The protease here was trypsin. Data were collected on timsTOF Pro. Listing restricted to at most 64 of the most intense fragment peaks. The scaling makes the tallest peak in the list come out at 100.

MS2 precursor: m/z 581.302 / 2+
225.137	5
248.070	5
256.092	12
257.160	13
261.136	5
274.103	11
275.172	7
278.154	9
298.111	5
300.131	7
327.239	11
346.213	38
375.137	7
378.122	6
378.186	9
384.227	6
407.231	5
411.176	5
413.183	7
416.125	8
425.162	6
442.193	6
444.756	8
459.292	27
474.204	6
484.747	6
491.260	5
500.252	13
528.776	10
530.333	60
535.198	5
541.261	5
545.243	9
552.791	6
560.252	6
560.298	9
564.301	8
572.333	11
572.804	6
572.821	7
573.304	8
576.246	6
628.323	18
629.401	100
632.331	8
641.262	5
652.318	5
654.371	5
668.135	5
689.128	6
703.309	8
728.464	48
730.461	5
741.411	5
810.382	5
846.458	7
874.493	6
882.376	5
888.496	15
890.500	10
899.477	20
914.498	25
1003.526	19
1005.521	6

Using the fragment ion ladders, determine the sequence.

The precursor at m/z 581.302, charge 2+, has a neutral mass of 1160.589 Da.

Here is the y series, read from the C-terminus and starting from water plus a proton (19.018):
y2 275.172: +256.154 = perhaps K + Q (order unknown)
y3 346.213: +71.041 = A
y4 459.292: +113.079 = L/I
y5 530.333: +71.041 = A
y6 629.401: +99.068 = V
y7 728.464: +99.063 = V
y8 888.496: +160.032 = C(+57.02)
y9 1003.526: +115.030 = D
From the last y ion to the intact peptide (MH+): 158.07 = perhaps A + S, or G + T (order unknown)

Take a proton (1.007) as the start and read the b series from the N-terminus:
b? 274.103: +273.096 = perhaps C(+57.02) + L/I, or S + W (order unknown)
b? 703.309: +429.206 = a gap, left open

These singly charged ions give only part of the sequence: <158.07>DC(+57.02)VVALA<256.154>. I and L are not distinguished.

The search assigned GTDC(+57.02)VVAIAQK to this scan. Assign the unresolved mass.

GT weighs 158.069, for the gap of 158.07.
QK weighs 256.154, for the gap of 256.154.
The peptide's calculated mass is 1160.586 Da.

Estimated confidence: very high
What each peak is: y2 at 275.172 | y3 at 346.213 | y4 at 459.292 | y5 at 530.333 | y6 at 629.401 | y7 at 728.464 | y8 at 888.496 | y8++ at 444.756 | y9 at 1003.526 | y10++ at 552.791 | b3 at 274.103 | b7 at 703.309 | y5-NH3++ at 257.160 | b3-H2O at 256.092 | b4-H2O at 416.125 | internal-DC(+57.02)V at 375.137 | internal-AIAQ at 384.227 | internal-DC(+57.02)VV at 474.204